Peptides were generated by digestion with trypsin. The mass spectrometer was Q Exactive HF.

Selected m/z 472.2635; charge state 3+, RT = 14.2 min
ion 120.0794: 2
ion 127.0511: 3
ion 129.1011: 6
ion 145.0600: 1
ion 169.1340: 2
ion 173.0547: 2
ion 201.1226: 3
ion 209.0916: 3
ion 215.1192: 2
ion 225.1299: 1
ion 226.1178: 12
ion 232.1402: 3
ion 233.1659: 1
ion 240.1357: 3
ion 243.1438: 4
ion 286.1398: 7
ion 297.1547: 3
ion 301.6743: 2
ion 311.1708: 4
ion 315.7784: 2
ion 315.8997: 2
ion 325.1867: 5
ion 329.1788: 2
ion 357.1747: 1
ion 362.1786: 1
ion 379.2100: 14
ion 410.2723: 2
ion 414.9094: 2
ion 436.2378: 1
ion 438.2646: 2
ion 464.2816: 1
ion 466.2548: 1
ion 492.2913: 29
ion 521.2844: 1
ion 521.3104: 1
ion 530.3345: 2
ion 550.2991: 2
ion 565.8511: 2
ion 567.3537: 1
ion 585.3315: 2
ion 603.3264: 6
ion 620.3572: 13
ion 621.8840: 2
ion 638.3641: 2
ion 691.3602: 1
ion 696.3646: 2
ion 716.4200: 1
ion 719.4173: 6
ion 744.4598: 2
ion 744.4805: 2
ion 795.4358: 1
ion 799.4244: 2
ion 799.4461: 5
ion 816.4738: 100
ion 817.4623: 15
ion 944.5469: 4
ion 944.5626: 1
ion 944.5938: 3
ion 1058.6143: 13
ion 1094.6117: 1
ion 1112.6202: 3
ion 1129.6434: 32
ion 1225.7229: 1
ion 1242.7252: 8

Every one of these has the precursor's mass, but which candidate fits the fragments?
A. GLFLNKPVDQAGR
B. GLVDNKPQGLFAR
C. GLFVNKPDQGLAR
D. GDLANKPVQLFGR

Answer: D
b and y ion matches: 2 for A, 0 for B, 1 for C and 15 for D.

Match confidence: 0.99
Identified fragments: {"232.1402": "y2", "379.2100": "y3", "492.2913": "y4", "620.3572": "y5", "719.4173": "y6", "816.4738": "y7", "944.5626": "y8", "1058.6143": "y9", "1129.6434": "y10", "1242.7252": "y11", "173.0547": "b2", "286.1398": "b3", "357.1747": "b4", "696.3646": "b7", "795.4358": "b8", "362.1786": "y3-NH3", "603.3264": "y5-NH3", "799.4461": "y7-NH3", "1112.6202": "y10-NH3", "145.0600": "a2", "329.1788": "a4", "466.2548": "precursor-H2O^3", "243.1438": "internal NK", "325.1867": "internal PVQ", "120.0794": "imm. F"}